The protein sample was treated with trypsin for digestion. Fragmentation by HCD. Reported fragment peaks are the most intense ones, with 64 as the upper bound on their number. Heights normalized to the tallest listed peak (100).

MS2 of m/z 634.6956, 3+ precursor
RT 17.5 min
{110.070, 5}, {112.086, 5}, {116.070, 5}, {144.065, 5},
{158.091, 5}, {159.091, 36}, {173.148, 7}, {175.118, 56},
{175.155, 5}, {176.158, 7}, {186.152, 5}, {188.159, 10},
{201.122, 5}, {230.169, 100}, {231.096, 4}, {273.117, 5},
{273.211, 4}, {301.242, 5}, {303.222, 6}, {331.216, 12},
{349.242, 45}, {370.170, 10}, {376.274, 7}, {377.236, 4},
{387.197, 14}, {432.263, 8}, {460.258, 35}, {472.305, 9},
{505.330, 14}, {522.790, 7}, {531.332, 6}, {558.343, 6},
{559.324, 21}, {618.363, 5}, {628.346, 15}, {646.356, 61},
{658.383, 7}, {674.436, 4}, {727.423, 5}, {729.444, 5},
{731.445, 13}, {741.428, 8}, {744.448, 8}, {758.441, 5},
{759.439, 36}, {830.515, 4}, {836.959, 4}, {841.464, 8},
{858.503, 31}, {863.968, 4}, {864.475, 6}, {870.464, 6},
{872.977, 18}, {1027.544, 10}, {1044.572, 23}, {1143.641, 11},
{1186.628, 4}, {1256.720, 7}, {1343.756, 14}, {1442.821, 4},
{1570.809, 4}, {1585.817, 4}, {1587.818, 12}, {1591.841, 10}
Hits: {"(tmt)-TEVSLVWNK(tmt)PDR": "99%"}
Modifications: a TMT 6/10/11-plex tag on the N-terminus and a TMT 6/10/11-plex tag on K9
Formula: C80[13C]8H142N20[15N]2O24
Matched intensity: 74%
Cleavages seen: 10 of 11
Fragment assignments: 230.169 (cleaved tag), 646.356 (b4), 175.118 (y1), 759.439 (b5), 159.091 (W immonium), 460.258 (b2), 858.503 (b6), 1044.572 (b7), 559.324 (b3), 628.346 (b4-H2O), 387.197 (y3), 1343.756 (y9), 731.445 (a5), 331.216 (b1), 1143.641 (y7), 1027.544 (y6-NH3), 370.170 (y3-NH3), 472.305 (internal NK(tmt)), 741.428 (b5-H2O), 432.263 (a2), 744.448 (y4), 841.464 (y5-NH3), 522.790 (y6 2+), 1256.720 (y8), 658.383 (internal WNK(tmt)), 864.475 (b11 2+), 531.332 (a3), 303.222 (a1), 112.086 (R-NH3 immonium), 727.423 (y4-NH3), 618.363 (a4), 758.441 (b9 2+), 158.091 (y1-NH3), 201.122 (internal SL), 273.117 (y2-NH3), 1442.821 (y10), 830.515 (a6)